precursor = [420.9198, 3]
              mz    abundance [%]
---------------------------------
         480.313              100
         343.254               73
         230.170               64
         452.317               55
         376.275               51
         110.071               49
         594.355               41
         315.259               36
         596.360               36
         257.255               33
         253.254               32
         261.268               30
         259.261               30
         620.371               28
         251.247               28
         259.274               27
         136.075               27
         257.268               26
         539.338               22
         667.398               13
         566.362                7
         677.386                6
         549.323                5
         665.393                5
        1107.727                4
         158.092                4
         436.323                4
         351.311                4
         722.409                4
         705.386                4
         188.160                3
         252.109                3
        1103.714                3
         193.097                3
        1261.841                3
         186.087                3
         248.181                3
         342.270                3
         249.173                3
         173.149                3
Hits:
  [+229.1629]-IHNAGYK[+229.1629] (99%)
Modified residues: a TMT 6/10/11-plex tag on the N-terminus and a TMT 6/10/11-plex tag on K7
Monoisotopic mass: 1259.7392 Da
Mass error: -1.3 ppm
Share of listed intensity explained: 68%
Observed mass: 1259.738 Da
Fragment assignments: 110.071 = imm(H) | 136.075 = imm(Y) | 158.092 = int. NA-CO | 186.087 = int. NA | 230.170 = intact tag | 252.109 = int. HN | 315.259 = a1 | 343.254 = b1 | 376.275 = y1 | 452.317 = a2 | 480.313 = b2 | 539.338 = y2 | 566.362 = a3 | 594.355 = b3 | 596.360 = y3 | 665.393 = b4 | 667.398 = y4 | 705.386 = b5-NH3 | 722.409 = b5

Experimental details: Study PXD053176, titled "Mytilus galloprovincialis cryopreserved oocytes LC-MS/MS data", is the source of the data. This sample is of Mytilus galloprovincialis origin. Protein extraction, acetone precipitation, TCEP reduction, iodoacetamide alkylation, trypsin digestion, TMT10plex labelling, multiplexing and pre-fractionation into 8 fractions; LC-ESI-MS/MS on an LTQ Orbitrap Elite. Experimental condition: material: oocytes; multiplexed conditions: seawater control, DMSO 1.5 M, ethylene glycol 1.5 M, each cryoprotectant with flash freezing or monitored slow freezing; fraction: 6. The protease here was trypsin. Instrument used: LTQ Orbitrap Elite.